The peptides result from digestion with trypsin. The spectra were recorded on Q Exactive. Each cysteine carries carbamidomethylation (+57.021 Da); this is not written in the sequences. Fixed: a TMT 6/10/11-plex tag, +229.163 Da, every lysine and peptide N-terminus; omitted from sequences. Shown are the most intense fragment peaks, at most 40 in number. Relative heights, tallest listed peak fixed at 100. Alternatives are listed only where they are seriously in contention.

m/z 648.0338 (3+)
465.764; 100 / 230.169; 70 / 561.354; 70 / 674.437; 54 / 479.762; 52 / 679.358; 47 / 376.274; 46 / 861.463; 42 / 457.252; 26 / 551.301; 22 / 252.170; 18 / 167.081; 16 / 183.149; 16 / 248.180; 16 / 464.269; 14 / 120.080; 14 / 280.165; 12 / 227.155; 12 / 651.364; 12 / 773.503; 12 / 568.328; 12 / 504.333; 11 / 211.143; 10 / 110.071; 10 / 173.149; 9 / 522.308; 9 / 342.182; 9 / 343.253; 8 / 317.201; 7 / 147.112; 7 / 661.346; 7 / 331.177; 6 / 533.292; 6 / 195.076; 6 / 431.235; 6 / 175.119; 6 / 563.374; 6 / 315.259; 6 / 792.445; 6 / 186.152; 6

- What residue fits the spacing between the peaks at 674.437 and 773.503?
  The gap amounts to 99.066; the matching residue is valine (V) at residue mass 99.068.

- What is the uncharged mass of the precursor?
  Neutral mass: 1941.080 Da; formula: (m/z − 1.00728) × 3.

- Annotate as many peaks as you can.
  376.274 is y1 | 504.333 is y2 | 561.354 is y3 | 674.437 is y4 | 773.503 is y5 | 317.201 is b1 | 464.269 is b2 | 551.301 is b3 | 679.358 is b4 | 792.445 is b5 | 533.292 is b3-18 | 661.346 is b4-18 | 861.463 is b6-98 | 651.364 is a4 | 183.149 is PL-28 internal | 211.143 is PL internal | 120.080 is imm. F | 230.169 is intact tag

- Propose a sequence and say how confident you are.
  {"SFSQLS[Phospho]PLVLGQK": 0.99}

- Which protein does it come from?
  PR domain zinc finger protein 8 (PRDM8, Q9NQV8), residues 507 to 519.

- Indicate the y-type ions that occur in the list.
  y1, y2, y3, y4 and y5.